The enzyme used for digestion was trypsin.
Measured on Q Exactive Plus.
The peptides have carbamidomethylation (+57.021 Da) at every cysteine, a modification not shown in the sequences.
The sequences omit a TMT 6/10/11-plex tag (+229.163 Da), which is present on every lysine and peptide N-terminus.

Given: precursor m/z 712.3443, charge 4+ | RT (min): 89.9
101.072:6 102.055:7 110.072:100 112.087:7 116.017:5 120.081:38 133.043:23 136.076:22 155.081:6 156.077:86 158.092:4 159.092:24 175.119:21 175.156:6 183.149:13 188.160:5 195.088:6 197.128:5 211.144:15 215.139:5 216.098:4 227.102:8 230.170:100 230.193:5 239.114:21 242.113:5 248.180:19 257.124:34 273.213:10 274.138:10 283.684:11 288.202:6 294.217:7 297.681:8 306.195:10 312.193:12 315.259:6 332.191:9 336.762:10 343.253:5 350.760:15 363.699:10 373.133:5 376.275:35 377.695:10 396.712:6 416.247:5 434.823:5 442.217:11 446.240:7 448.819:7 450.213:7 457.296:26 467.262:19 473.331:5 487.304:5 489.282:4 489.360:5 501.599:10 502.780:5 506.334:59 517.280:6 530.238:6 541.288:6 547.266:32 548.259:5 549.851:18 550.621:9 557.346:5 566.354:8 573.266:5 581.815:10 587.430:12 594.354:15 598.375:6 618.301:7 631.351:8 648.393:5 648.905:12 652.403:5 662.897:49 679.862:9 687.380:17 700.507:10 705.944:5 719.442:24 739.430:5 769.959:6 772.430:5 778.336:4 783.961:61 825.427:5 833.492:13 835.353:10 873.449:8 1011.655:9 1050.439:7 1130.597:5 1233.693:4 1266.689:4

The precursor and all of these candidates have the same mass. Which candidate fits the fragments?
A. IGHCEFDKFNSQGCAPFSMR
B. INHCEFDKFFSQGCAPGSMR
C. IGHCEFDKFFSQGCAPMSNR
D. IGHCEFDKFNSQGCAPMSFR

Choose B, INHCEFDKFFSQGCAPGSMR. A count of matched b and y ions gives 2 for A, 18 for B, 3 for C and 2 for D.

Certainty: 0.99
Matched peaks: 101.072 [imm. Q] | 102.055 [imm. E] | 110.072 [imm. H] | 112.087 [imm. R-NH3] | 120.081 [imm. F] | 133.043 [imm. C(cam)] | 158.092 [y1-NH3] | 175.119 [y1] | 230.170 [tag ion] | 242.113 [int PGS] | 274.138 [y5++] | 297.681 [b3++] | 315.259 [a1] | 343.253 [b1] | 377.695 [b4++] | 442.217 [b5++] | 450.213 [y4] | 457.296 [b2] | 501.599 [b8+++] | 530.238 [y5-NH3] | 547.266 [y5] | 550.621 [b9+++] | 566.354 [a3] | 573.266 [b7++] | 594.354 [b3] | 618.301 [y6] | 652.403 [int KFF] | 739.430 [int KFFS] | 778.336 [y7] | 825.427 [b9++] | 835.353 [y8] | 1050.439 [y10]